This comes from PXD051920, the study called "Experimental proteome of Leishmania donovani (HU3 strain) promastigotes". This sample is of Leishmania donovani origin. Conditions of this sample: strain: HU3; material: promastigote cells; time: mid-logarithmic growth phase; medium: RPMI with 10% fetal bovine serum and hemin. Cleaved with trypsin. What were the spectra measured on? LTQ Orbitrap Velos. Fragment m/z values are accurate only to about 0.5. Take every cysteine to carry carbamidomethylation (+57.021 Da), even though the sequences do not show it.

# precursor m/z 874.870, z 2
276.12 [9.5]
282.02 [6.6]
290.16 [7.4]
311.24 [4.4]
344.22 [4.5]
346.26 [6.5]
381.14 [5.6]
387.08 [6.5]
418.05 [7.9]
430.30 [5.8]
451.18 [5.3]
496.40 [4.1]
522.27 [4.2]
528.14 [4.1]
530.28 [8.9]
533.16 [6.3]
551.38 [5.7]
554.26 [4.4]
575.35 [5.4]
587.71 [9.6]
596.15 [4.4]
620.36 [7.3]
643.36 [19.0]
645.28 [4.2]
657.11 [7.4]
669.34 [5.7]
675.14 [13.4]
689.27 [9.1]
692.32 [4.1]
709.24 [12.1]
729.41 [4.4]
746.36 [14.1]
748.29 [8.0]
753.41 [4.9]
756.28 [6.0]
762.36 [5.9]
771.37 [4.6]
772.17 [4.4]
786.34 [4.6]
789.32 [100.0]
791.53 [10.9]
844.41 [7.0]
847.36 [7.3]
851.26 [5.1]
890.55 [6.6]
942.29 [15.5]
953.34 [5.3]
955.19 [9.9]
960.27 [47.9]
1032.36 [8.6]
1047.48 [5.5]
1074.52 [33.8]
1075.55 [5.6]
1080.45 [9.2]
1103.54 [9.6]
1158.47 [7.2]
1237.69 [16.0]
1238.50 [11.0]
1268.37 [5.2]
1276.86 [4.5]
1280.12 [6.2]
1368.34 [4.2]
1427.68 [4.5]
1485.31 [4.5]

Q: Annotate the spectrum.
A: y2 +TR 276.12, y6 692.32, y7 +P 789.32, y10 +ADV 1074.52, y11 +Y 1237.69, b3 +GYC 381.14, b5 +MY 675.14, b6 +A 746.36, b8 +DV 960.27, b10 +PT 1158.47, y7-H2O 771.37, b5-H2O 657.11, b8-H2O 942.29, y10+i 1075.55, y11+i 1238.50

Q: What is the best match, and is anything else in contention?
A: GYCMYADVPTAEDTR
Estimated confidence: almost certain
Other contenders: -

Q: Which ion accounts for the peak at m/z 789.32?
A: At m/z 789.32 the ion is y7, which denotes the last 7 residues (PTAEDTR), charge 1+.

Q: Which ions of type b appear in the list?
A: b3, b5, b6, b8 and b10.

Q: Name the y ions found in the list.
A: y2, y6, y7, y10 and y11.